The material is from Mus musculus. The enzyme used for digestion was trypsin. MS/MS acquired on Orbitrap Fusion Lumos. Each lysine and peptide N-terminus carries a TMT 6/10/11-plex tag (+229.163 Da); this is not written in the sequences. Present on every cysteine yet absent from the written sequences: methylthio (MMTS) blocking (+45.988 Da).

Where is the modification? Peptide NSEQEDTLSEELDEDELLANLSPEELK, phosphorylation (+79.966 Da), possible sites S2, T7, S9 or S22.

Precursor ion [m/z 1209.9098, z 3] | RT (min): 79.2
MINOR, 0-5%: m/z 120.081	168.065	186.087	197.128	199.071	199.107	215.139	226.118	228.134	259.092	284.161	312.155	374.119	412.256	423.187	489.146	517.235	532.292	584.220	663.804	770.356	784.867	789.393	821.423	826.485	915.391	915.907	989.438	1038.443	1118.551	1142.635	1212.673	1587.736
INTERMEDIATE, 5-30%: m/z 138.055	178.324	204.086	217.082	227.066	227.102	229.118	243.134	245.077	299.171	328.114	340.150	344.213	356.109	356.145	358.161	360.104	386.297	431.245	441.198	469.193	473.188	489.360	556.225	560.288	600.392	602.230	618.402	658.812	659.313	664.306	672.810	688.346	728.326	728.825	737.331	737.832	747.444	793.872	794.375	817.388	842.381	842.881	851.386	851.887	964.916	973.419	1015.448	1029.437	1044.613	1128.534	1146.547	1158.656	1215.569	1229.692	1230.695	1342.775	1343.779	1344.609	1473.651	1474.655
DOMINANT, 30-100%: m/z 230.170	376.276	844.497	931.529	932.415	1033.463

The site is S9: NSEQEDTLS(ph)EELDEDELLANLSPEELK. Modification at S9 explains b7 at 1033.463 and b8 at 1146.547; modification at T7 does not. Ion evidence (b4 at 688.346, b6 at 932.415 and b7 at 1033.463) fits S9, not S2. Modification at S9 explains y6 at 931.529, y7 at 1044.613 and y8 at 1158.656; modification at S22 does not.

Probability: 99%
Fragment matches: 376.276 (y1) | 489.360 (y2) | 618.402 (y3) | 747.444 (y4) | 844.497 (y5) | 931.529 (y6) | 1044.613 (y7) | 1158.656 (y8) | 1229.692 (y9) | 1342.775 (y10) | 344.213 (b1) | 431.245 (b2) | 560.288 (b3) | 688.346 (b4) | 817.388 (b5) | 932.415 (b6) | 1033.463 (b7) | 1146.547 (b8) | 600.392 (y3-H2O) | 826.485 (y5-H2O) | 1212.673 (y9-NH3) | 915.391 (b6-NH3) | 1015.448 (b7-H2O) | 1128.534 (b8-H2O) | 1215.569 (b9-H3PO4) | 1344.609 (b10-H3PO4) | 1473.651 (b11-H3PO4) | 532.292 (a3) | 789.393 (a5) | 1118.551 (a8) | 186.087 (int. AN) | 197.128 (int. TL-H2O) | 199.071 (int. SE-H2O) | 199.107 (int. PE-CO) | 215.139 (int. TL) | 217.082 (int. SE) | 227.066 (int. ED-H2O) | 227.102 (int. PE) | 228.134 (int. NL) | 229.118 (int. LD) | 243.134 (int. EL) | 245.077 (int. ED) | 259.092 (int. EE) | 299.171 (int. LAN) | 340.150 (int. ELD-H2O) | 356.109 (int. EDE-H2O) | 356.145 (int. PEE) | 358.161 (int. ELD) | 360.104 (int. DED) | 374.119 (int. EDE) | 412.256 (int. LLAN) | 473.188 (int. LDED) | 489.146 (int. DEDE) | 230.170 (cleaved tag) | 1230.695 (y9 iso1) | 1343.779 (y10 iso1) | 1474.655 (b11-H3PO4 iso1)